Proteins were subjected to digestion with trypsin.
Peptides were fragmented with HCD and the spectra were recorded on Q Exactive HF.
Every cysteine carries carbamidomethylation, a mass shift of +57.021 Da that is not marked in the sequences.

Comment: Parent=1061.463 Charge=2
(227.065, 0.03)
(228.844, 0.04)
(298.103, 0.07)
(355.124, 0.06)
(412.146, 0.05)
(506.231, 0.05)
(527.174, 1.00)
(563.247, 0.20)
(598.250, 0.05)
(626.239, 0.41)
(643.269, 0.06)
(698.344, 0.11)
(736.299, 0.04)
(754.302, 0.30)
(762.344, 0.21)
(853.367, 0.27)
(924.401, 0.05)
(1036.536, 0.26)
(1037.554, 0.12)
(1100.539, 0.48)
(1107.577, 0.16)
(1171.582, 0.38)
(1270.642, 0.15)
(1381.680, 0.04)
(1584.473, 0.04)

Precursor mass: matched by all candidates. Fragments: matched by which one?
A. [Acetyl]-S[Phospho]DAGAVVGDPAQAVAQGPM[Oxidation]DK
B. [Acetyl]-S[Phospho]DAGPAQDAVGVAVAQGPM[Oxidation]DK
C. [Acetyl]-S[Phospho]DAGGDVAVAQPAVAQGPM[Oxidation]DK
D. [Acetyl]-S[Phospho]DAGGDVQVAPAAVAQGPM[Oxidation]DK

D.

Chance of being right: 0.99
Identified fragments:
* 527.174 = b6-H3PO4
* 1100.539 = y11
* 626.239 = b7-H3PO4
* 1171.582 = y12
* 754.302 = b8-H3PO4
* 853.367 = b9-H3PO4
* 1036.536 = y11-CH4SO
* 762.344 = y7
* 563.247 = y5
* 1107.577 = y12-CH4SO
* 1270.642 = y13
* 698.344 = y7-CH4SO
* 298.103 = b3-H3PO4
* 355.124 = b4-H3PO4
* 924.401 = b10-H3PO4
* 506.231 = y4
* 412.146 = b5-H3PO4
* 1381.680 = y14-NH3
* 227.065 = b2-H3PO4